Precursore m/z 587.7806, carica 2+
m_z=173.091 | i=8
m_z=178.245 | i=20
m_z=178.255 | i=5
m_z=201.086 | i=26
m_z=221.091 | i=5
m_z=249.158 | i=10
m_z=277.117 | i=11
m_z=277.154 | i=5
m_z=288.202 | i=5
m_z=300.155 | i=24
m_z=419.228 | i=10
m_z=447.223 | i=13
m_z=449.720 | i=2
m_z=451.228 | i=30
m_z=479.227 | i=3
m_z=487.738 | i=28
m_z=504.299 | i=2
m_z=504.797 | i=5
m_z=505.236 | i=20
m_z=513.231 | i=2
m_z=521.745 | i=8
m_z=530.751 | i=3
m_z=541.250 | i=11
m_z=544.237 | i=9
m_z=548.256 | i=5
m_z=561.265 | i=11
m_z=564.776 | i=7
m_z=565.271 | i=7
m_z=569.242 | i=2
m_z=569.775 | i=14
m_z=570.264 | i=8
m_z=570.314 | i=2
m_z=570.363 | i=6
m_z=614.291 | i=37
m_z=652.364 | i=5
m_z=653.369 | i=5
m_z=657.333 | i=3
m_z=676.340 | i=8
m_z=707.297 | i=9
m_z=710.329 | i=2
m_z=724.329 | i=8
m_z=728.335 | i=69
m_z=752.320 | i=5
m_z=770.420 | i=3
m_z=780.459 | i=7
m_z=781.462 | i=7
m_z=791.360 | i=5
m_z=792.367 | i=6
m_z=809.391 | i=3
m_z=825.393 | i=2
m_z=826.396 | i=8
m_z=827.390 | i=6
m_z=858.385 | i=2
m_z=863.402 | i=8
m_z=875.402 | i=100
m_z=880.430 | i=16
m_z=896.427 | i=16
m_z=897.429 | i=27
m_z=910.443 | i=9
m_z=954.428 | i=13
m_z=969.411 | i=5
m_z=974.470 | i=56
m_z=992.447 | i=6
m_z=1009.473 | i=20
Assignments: 451.228 -> y3+ +REF, 614.291 -> y4+ +Y, 728.335 -> y5+ +N, 875.402 -> y6+ +F, 974.470 -> y7+ +V, 487.738 -> y7++, 201.086 -> b2+ +AE, 300.155 -> b3+ +V, 447.223 -> b4+ +F, 561.265 -> b5+ +N, 724.329 -> b6+ +Y, 880.430 -> b7+ +R, 1009.473 -> b8+ +E, 505.236 -> b8++, 277.117 -> y2-H2O+, 710.329 -> y5-H2O+, 479.227 -> y7-NH3++, 544.237 -> b5-NH3+, 707.297 -> b6-NH3+, 863.402 -> b7-NH3+, 992.447 -> b8-NH3+, 173.091 -> a2+, 419.228 -> a4+
Sequence: AEVFNYREF
Assignment confidence: 99%
Mods: none
Formula: C55H75N13O16
Explained intensity: 65%
Backbone bonds with an ion: 7 of 8
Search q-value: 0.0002
Taxon: Homo sapiens
Stretches of unproven order: A1-E2

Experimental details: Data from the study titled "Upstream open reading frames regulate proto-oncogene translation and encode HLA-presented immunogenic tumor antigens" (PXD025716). Source species: Homo sapiens. Sample details: material: CD34-enriched hematopoietic progenitor cells from mobilized blood; clinical group: benign (no hematological malignancy); extract: HLA class I peptides (W6/32 immunoaffinity); method: nano-LC-MS/MS, Orbitrap Fusion Lumos, CID, positive. The peptides went into the measurement without being digested by a protease. Acquired with CID fragmentation.